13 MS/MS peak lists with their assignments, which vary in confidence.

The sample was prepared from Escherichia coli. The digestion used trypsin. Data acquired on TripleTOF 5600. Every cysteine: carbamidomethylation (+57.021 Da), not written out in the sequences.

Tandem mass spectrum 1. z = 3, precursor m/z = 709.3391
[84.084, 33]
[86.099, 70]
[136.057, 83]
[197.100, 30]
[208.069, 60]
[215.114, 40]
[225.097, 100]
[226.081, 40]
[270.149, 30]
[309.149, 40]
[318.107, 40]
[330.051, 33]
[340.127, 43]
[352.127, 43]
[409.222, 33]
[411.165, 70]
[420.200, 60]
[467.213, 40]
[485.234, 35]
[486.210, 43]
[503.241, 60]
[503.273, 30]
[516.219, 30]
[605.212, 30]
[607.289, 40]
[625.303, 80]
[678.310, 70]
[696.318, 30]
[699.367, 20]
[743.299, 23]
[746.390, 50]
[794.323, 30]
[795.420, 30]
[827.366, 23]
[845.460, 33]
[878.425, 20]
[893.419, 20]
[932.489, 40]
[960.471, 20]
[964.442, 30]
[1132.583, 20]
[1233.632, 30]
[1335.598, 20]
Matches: {"SHDALTAVTSLSVDKTS(+79.97)GEK": "low", "SHDALTAVTSLSVDKT(+79.97)SGEK": "very low"}
The peaks do not settle the modification site.
Explained peaks (top candidate):
* 225.097 = b_2
* 625.303 = b_6
* 86.099 = imm(L/I)
* 411.165 = b_4
* 678.310 = b_7-H2O
* 503.241 = y_5-H3PO4
* 340.127 = b_3
* 607.289 = b_6-H2O
* 932.489 = y_9-H3PO4
* 197.100 = a_2
* 696.318 = b_7
* 1233.632 = y_12-H3PO4
* 878.425 = b_9-H2O
* 1132.583 = y_11-H3PO4

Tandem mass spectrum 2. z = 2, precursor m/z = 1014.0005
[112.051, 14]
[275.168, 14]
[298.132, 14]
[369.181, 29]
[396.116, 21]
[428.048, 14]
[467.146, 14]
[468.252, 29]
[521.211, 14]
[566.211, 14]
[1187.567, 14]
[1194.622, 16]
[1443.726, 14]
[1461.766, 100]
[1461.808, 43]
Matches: {"S(+79.97)EVAVPGIDASTFDGIIQK": "fairly high"}
Calculated mass: 2025.9660 Da
Order taken from the database: S1-V3, P6-I8, D9-I17, Q18-K19
Explained peaks:
* 1461.766 = y_14
* 369.181 = b_4-H3PO4
* 468.252 = b_5-H3PO4
* 396.116 = b_3
* 1194.622 = y_11
* 275.168 = y_2
* 467.146 = b_4
* 1443.726 = y_14-H2O

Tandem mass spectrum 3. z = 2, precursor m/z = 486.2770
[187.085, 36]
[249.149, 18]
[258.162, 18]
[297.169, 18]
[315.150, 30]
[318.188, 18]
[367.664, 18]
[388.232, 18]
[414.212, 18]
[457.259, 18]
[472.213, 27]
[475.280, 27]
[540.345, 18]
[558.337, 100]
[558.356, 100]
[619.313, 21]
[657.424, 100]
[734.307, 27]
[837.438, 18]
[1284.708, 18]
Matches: {"GAWVAVVNR": "low"}
Explained peaks:
* 558.337 = y_5
* 315.150 = b_3
* 388.232 = y_3
* 414.212 = b_4

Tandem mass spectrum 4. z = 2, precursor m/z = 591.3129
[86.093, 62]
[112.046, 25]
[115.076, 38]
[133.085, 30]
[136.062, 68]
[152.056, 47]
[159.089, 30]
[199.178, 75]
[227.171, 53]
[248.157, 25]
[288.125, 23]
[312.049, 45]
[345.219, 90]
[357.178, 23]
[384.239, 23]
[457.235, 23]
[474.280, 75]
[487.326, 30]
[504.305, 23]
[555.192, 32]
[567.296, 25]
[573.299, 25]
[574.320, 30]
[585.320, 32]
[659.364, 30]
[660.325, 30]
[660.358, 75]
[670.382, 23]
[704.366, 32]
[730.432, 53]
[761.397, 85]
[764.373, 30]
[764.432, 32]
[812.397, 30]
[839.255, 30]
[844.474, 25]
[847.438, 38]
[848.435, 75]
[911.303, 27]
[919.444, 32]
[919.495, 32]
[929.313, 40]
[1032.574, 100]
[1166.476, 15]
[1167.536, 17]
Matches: unassigned

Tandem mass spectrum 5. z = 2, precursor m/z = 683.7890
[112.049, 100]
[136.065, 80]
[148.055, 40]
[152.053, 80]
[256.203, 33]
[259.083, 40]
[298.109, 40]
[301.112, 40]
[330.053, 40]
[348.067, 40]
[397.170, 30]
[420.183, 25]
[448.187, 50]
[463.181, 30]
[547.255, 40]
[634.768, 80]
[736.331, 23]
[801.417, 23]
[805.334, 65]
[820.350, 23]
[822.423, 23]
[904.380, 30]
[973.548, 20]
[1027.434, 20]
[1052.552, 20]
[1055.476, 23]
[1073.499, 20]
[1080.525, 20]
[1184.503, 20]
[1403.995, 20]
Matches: none found

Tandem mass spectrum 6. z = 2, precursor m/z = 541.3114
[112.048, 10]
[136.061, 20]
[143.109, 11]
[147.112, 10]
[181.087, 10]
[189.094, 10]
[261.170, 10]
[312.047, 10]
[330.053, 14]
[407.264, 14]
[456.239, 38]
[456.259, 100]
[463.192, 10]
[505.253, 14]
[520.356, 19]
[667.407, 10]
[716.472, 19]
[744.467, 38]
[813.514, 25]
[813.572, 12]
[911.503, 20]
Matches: {"GIPT(+79.97)LLLFK": "fairly high"}
Calculated mass: 1080.5984 Da
Order taken from the database: G1-I2, P3-L5, L7-F8
Explained peaks:
* 456.259 = y_7^2+
* 813.514 = y_7-H3PO4
* 911.503 = y_7
* 520.356 = y_4
* 716.472 = y_6-H3PO4
* 407.264 = y_3
* 147.112 = y_1

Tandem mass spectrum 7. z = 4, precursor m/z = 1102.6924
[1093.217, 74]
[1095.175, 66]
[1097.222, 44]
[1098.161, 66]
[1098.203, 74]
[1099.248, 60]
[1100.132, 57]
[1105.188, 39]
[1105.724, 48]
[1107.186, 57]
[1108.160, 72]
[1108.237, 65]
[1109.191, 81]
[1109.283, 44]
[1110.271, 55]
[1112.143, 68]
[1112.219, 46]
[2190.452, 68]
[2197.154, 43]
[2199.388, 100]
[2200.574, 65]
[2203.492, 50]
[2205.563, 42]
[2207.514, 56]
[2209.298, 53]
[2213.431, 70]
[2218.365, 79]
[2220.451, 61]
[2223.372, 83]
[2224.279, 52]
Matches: no reliable match

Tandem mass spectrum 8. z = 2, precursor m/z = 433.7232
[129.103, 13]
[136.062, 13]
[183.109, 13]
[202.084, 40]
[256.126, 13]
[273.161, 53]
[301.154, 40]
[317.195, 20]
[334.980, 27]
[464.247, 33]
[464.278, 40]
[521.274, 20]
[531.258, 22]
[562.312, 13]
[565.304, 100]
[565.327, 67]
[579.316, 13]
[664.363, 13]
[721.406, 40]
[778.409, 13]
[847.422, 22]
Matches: unknown

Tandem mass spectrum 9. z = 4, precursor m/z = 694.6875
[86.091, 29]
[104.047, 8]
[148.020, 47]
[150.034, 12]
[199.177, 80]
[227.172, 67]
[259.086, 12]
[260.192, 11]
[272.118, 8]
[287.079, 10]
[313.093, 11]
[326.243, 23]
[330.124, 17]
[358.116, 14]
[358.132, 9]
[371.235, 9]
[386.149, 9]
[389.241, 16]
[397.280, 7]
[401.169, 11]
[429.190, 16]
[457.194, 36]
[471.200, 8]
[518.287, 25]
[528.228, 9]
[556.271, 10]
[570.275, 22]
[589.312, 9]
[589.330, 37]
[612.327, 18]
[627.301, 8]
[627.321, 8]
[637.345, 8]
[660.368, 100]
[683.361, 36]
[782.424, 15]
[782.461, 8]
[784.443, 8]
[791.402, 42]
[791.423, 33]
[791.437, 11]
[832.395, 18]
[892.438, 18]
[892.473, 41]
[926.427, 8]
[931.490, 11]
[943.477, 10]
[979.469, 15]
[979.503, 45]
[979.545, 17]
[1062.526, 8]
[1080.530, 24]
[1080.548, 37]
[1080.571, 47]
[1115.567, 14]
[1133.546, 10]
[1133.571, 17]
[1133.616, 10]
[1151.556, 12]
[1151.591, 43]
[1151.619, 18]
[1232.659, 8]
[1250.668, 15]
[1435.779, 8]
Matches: none found

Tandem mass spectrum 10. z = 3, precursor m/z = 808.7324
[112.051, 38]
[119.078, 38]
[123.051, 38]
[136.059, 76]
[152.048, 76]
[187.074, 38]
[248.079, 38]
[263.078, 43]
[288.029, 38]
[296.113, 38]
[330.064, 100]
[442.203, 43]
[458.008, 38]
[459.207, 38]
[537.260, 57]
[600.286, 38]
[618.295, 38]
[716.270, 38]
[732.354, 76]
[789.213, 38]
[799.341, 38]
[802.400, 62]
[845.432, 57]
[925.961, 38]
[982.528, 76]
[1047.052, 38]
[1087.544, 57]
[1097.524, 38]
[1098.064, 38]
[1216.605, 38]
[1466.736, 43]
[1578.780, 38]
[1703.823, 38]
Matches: unidentified

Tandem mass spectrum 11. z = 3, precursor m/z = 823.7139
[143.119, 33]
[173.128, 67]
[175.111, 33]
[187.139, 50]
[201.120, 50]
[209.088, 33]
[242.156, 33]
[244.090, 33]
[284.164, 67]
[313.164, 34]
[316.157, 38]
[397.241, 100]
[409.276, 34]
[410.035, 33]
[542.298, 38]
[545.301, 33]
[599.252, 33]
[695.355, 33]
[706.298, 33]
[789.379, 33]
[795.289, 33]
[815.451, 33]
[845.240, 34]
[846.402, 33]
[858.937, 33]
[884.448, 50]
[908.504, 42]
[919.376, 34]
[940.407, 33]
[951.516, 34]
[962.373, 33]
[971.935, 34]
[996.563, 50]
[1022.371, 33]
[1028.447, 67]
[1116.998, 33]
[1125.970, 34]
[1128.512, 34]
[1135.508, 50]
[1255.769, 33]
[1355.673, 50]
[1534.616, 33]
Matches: not identified

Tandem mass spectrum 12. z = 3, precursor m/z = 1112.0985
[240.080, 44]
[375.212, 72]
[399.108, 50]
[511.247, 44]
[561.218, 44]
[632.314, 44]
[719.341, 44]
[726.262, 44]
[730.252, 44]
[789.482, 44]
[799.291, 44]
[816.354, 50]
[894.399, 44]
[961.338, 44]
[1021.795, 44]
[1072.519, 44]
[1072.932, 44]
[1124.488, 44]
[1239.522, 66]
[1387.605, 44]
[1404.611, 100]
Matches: no reliable match

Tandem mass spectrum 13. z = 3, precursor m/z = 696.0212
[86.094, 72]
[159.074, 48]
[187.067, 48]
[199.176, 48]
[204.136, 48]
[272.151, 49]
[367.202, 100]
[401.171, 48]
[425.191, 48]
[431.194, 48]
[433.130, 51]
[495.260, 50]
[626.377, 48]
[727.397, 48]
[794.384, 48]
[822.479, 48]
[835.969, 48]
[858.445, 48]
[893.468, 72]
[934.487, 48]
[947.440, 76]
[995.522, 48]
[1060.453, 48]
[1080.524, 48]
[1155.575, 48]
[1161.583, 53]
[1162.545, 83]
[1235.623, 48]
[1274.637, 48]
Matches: {"DAIPTQSVLTITS(+79.97)NVVYGK": "very low", "DAIPTQSVLTIT(+79.97)SNVVYGK": "very low"}
The peaks do not settle the modification site.
Explained peaks (top candidate):
* 367.202 = y_3
* 947.440 = y_8
* 86.094 = imm(L/I)
* 159.074 = a_2
* 204.136 = y_2
* 1274.637 = y_11